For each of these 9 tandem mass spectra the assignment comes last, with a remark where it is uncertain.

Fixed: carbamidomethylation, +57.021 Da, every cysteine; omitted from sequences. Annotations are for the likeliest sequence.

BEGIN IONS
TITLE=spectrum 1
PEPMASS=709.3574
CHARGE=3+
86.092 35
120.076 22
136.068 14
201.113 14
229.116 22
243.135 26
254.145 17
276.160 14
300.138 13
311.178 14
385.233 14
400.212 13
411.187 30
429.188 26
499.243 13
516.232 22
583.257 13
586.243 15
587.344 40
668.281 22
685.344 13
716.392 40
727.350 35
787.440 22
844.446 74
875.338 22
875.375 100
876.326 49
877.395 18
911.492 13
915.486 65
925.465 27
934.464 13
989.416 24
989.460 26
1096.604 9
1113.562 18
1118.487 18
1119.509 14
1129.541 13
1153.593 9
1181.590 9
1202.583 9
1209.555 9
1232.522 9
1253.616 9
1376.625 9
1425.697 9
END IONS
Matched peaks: no assignments
Hits: no confident match
Precursor neutral mass: 2125.050 Da

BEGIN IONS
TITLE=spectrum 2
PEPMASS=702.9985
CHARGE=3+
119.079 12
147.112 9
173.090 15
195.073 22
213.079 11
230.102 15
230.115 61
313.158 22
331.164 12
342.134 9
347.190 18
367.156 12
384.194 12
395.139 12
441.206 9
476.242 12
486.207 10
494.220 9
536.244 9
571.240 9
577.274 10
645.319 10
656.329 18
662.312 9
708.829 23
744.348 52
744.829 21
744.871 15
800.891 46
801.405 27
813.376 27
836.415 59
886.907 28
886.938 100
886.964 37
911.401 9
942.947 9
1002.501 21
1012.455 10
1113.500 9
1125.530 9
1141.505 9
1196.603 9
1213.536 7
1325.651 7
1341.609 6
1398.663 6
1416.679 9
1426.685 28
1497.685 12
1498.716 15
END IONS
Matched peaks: no assignments
Hits: unidentified
Precursor neutral mass: 2105.974 Da

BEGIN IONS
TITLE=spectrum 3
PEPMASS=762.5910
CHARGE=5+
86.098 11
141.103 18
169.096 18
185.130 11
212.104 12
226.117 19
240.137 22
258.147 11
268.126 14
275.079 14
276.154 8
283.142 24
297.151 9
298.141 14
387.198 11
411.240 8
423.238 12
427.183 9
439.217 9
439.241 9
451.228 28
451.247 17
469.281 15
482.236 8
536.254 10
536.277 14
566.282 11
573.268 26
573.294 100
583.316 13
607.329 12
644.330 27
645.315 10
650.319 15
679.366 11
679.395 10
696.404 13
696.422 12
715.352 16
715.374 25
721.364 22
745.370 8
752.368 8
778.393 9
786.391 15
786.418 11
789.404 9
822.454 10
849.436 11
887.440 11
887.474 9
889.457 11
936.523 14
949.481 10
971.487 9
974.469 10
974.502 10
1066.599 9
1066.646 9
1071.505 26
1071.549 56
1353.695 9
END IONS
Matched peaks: no assignments
Hits: none found
Precursor neutral mass: 3807.919 Da

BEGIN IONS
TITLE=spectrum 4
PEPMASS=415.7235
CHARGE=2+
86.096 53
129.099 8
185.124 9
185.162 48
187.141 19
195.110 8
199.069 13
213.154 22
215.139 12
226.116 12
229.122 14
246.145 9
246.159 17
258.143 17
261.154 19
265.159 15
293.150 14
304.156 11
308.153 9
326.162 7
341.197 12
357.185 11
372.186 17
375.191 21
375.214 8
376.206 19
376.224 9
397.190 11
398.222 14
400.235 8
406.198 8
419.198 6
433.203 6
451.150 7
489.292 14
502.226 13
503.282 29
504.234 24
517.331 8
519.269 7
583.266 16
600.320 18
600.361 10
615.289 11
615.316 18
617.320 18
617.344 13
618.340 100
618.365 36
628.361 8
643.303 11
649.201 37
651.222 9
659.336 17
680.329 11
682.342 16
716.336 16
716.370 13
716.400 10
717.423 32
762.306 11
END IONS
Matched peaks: no assignments
Hits: not identified
Precursor neutral mass: 829.432 Da

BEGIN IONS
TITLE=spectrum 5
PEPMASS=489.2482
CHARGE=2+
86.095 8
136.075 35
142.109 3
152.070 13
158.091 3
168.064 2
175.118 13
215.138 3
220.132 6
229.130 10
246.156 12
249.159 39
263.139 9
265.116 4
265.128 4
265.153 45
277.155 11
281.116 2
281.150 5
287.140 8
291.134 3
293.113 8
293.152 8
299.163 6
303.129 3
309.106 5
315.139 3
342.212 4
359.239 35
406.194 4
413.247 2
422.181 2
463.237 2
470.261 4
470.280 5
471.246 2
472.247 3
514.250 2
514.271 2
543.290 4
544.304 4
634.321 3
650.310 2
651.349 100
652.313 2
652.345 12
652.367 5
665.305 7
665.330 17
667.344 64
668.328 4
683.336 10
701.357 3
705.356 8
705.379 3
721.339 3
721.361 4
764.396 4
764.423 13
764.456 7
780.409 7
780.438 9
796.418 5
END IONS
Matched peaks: no assignments
Hits: unidentified
Precursor neutral mass: 976.482 Da

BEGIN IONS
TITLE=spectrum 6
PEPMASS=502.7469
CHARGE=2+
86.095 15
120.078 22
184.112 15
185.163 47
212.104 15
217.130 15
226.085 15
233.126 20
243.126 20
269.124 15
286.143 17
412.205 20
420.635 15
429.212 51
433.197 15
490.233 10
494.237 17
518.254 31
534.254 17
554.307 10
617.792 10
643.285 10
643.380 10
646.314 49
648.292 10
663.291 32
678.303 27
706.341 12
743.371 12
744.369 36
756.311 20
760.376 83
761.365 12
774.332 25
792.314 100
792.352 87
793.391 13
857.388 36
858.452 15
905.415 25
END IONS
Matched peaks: y(3) 433.197, y(4) 534.254, y(5) 663.291, y(6) 792.352, y(7) 905.415, y(6)-H2O 774.332, a(2) 185.163, prec-NH3++ 494.237, imm(L/I) 86.095
Hits:
#1 VIEETEER [80%]
Precursor neutral mass: 1003.479 Da

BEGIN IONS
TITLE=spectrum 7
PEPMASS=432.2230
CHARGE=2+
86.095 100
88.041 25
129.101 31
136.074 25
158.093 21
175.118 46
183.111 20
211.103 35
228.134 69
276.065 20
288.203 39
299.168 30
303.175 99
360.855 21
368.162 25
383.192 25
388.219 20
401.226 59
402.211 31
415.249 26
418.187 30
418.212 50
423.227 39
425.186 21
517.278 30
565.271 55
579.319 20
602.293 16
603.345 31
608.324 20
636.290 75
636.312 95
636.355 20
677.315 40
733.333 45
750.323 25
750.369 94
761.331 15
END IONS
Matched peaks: y(1) 175.118, y(2) 303.175, y(3) 418.212, y(4) 565.271, y(5) 636.312, b(2) 228.134, b(3) 299.168, y(1)-NH3 158.093, y(6)-NH3 733.333, imm(L/I) 86.095
Hits:
#1 LNAFDQR [85%]
Calculated monoisotopic mass: 862.4297 Da | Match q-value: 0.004 | Precursor neutral mass: 862.431 Da

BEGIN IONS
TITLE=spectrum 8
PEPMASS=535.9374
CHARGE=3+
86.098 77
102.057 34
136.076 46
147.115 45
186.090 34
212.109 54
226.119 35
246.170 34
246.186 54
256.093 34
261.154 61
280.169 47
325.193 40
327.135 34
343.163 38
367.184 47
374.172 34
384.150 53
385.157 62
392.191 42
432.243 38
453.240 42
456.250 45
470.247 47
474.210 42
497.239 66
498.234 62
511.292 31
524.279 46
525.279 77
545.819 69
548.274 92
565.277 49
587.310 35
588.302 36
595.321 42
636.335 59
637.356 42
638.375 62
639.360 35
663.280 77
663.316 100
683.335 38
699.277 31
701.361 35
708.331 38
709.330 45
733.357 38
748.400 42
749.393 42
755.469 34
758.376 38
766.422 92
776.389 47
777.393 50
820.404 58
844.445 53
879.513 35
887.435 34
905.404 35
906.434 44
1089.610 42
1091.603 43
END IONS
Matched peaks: no assignments
Hits: no peptide assigned
Precursor neutral mass: 1604.790 Da

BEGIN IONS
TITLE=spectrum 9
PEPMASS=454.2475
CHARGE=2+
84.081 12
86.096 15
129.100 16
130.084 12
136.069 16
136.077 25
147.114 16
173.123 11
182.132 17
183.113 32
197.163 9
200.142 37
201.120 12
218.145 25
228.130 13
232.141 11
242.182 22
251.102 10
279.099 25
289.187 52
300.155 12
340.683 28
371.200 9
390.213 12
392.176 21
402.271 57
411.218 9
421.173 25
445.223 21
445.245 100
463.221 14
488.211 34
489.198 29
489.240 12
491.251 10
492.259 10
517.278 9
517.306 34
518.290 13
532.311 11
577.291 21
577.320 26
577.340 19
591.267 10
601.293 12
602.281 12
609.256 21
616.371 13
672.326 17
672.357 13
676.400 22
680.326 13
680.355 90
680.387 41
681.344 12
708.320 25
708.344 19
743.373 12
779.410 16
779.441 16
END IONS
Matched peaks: y(1) 147.114, y(3) 289.187, y(4) 402.271, y(5) 517.306, y(6) 680.355, y(6)++ 340.683, y(7) 779.441, y(7)++ 390.213, b(2) 228.130, y(1)-NH3 130.084, y(2)-NH3 201.120, b(4)-H2O 488.211, b(4)-NH3 489.198, b(5)-H2O 601.293, b(5)-NH3 602.281, b(6)-H2O 672.326, b(7)-H2O 743.373, a(2) 200.142, prec-H2O++ 445.245, internal YD-CO 251.102, internal YD 279.099, internal DIA 300.155, internal YDIA 463.221, internal VYDI 491.251, imm(K-NH3) 84.081, imm(L/I) 86.096, imm(Y) 136.077
Hits:
#1 QVYDIAAK [90%]
Calculated monoisotopic mass: 906.4811 Da | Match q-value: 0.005 | Precursor neutral mass: 906.480 Da

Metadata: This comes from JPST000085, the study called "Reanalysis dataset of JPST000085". Sampled organism(s): Homo sapiens. Deep single-shot proteome profiling of a human induced pluripotent stem cell line using a two-meter monolithic silica C18 capillary column without prefractionation. There are no experimental groups; runs appear to be repeated analyses of three samples. Proteolysis was carried out with trypsin. The mass spectrometer was TripleTOF 5600.